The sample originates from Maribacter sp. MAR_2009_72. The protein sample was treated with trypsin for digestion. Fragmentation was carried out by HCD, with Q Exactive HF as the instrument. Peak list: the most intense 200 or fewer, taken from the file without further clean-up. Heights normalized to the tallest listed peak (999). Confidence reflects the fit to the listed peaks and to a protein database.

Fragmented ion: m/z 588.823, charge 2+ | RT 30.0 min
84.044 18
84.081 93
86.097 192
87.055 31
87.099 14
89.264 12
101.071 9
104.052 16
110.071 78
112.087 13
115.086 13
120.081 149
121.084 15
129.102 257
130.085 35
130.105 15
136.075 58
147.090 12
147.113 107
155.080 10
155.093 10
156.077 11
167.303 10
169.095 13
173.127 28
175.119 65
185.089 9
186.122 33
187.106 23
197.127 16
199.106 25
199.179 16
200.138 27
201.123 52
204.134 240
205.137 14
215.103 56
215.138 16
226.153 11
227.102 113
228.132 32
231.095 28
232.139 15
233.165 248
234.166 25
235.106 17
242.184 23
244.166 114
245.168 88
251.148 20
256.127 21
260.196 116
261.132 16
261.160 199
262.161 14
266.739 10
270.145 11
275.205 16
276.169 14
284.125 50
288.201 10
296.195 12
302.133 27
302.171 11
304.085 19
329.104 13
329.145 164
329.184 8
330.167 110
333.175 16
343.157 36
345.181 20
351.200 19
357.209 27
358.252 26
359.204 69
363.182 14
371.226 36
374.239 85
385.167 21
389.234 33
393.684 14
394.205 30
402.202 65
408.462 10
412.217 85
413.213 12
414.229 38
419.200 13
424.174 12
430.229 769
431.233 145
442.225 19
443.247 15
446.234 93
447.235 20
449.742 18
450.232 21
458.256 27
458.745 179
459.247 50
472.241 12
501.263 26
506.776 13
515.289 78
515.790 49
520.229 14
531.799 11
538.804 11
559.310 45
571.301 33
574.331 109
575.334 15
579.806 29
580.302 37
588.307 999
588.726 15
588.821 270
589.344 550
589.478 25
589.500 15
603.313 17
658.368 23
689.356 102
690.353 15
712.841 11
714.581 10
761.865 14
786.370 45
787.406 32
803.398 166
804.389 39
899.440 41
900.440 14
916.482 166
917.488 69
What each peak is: 175.119 [y1 +R]; 359.204 [y3 +PS]; 446.234 [y4 +S]; 574.331 [y5 +K]; 689.356 [y6 +D]; 345.181 [y6^2]; 803.398 [y7 +N]; 402.202 [y7^2]; 916.482 [y8 +L]; 458.745 [y8^2]; 515.289 [y9^2 +L]; 261.160 [b2 +FL]; 374.239 [b3 +L]; 603.313 [b5 +ND]; 786.370 [y7-NH3]; 450.232 [y8-NH3^2]; 506.776 [y9-NH3^2]; 233.165 [a2]; 580.302 [precursor-NH3^2]; 588.821 [precursor^2]; 84.081 [imm. K-NH3]; 86.097 [imm. L/I]; 87.055 [imm. N]; 112.087 [imm. R-NH3]; 120.081 [imm. F]; 87.099 [imm. L/I+i]; 121.084 [imm. F+i]; 234.166 [a2+i]; 262.161 [b2+i]; 447.235 [y4+i]; 459.247 [y8^2+i]; 515.790 [y9^2+i]; 575.334 [y5+i]; 917.488 [y8+i]
Leading candidate: FLLNDKSPSR
How sure: 0.99
Other candidates: -
Mods: none
Monoisotopic mass: 1175.6299 Da
Matched intensity: 33%
Bond coverage: 8 of 9
Residues the ladder does not order: P8-S9